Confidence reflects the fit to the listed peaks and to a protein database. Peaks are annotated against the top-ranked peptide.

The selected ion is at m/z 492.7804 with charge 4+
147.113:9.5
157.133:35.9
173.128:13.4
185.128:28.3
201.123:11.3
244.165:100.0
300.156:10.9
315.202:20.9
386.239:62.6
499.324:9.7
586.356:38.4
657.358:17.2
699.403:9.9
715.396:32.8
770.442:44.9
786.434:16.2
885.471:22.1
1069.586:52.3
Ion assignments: [(147.113, "y1 +K"), (244.165, "y2 +P"), (315.202, "y3 +A"), (386.239, "y4 +A"), (499.324, "y5 +I"), (586.356, "y6 +S"), (715.396, "y7 +E"), (786.434, "y8 +A"), (185.128, "b2 +AL"), (657.358, "b6"), (770.442, "b7 +L"), (1069.586, "b10 +IAD"), (157.133, "a2"), (173.128, "int(SI-CO)"), (201.123, "int(SI)"), (300.156, "int(IAD)")]
Candidates, best first:
1. ALTKDQLIADIAESIAAPK, probability 99%
Calculated monoisotopic mass: 1967.0939 Da; Share of listed intensity explained: 94%; Bonds covered: 12 of 18; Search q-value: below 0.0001

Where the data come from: The sample was taken from Pseudomonas putida KT2440. The sample: strain: PaW85 (KT2440 isogenic); material: whole cells; genotype: rluA deletion; medium: M9 glucose + casamino acids; time: mid-log phase. Protease used: trypsin. Acquisition was done on LTQ Orbitrap XL.